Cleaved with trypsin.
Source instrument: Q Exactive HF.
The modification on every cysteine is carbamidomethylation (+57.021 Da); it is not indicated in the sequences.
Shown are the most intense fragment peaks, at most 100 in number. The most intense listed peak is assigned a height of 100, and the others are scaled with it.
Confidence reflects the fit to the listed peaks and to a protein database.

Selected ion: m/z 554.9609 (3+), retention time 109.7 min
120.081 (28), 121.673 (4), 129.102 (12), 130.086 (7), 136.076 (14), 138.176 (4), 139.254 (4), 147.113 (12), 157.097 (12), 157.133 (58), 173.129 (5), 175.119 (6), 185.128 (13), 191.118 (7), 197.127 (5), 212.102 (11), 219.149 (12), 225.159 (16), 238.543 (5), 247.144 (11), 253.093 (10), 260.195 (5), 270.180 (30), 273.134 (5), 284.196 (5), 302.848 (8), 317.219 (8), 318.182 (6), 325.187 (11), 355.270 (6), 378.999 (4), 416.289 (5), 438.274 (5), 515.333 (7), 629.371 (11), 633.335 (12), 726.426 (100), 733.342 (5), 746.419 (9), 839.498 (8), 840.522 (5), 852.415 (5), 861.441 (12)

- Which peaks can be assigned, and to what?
  147.113 = y1+ +K, 260.195 = y2+ +L, 317.219 = y3+ +G, 416.289 = y4+ +V, 633.335 = y6+ +GC, 746.419 = y7+ +I, 861.441 = y8+ +D, 185.128 = b2+ +AI, 284.196 = b3+ +V, 129.102 = y1-H2O+, 130.086 = y1-NH3+, 157.133 = a2+, 270.180 = internal-VGL, 318.182 = internal-VFA, 120.081 = Imm-F, 136.076 = Imm-Y

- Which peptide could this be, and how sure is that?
  #1 AIVFAYHDIGCVGLK - confident, 99%

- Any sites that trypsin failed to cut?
  No site was missed.

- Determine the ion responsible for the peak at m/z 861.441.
  The annotation at m/z 861.441 is y8+, which stands for the last 8 residues (DIGCVGLK), charge 1+.

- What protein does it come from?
  Bifunctional polymyxin resistance protein ArnA (arnA, B4ETL7, Proteus mirabilis), residues 3 to 17.

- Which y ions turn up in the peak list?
  y1, y2, y3, y4, y6, y7 and y8.